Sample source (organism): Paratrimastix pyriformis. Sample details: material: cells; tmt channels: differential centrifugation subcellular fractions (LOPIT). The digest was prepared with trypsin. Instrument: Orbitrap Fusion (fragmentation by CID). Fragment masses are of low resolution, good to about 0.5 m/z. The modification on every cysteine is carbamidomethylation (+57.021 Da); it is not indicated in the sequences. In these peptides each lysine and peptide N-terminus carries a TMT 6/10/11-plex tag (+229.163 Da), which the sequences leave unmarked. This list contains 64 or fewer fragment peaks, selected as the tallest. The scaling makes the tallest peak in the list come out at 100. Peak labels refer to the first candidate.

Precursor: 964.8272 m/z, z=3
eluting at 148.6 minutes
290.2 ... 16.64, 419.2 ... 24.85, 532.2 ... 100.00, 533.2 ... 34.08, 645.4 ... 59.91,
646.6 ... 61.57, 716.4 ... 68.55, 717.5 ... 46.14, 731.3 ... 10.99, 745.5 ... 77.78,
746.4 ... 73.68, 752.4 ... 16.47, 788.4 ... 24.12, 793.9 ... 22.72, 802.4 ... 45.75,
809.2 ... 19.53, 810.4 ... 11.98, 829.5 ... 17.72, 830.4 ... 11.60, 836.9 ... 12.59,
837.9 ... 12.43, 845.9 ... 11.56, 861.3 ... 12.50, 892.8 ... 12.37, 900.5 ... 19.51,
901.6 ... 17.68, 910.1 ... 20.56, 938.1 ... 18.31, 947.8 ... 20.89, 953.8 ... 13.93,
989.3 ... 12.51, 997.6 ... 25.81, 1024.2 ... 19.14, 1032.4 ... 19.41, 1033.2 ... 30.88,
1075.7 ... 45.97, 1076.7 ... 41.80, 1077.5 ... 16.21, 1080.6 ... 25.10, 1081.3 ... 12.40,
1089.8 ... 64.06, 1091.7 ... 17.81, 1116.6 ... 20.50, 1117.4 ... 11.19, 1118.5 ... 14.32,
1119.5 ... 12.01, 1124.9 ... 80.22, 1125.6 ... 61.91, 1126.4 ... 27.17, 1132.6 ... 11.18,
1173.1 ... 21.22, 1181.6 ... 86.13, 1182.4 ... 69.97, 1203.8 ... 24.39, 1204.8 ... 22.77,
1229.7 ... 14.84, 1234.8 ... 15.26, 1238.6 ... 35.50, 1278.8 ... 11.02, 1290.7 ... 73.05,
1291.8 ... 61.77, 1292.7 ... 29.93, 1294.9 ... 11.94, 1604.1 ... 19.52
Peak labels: 290.2 is y2 +DR, 419.2 is y3 +E, 532.2 is y4 +L, 645.4 is y5 +I, 716.4 is y6 +A, 829.5 is y7 +L, 900.5 is y8 +A, 1118.5 is y10 +AM[+15.9949], 1290.7 is y12 +GD, 731.3 is y14²⁺ +GI, 788.4 is y15²⁺ +N, 845.9 is y16²⁺ +D, 1075.7 is b8, 1132.6 is b9 +G, 745.5 is b13²⁺, 802.4 is b14²⁺ +I, 1032.4 is b19²⁺, 1124.9 is b21²⁺ +LA, 533.2 is y4 13C, 830.4 is y7 13C, 1119.5 is y10 13C, 1291.8 is y12 13C
Peptide call: LMATNTTLGADNGIGDAM[+15.9949]ALAILEDR (99%)
Modified residues: oxidation on M18; Precursor mass error: +0.9 ppm; Intensity explained: 42%; Bond coverage: 15 of 25; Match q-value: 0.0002; Protein's organism: Paratrimastix pyriformis; Neutral mass: 2891.460 Da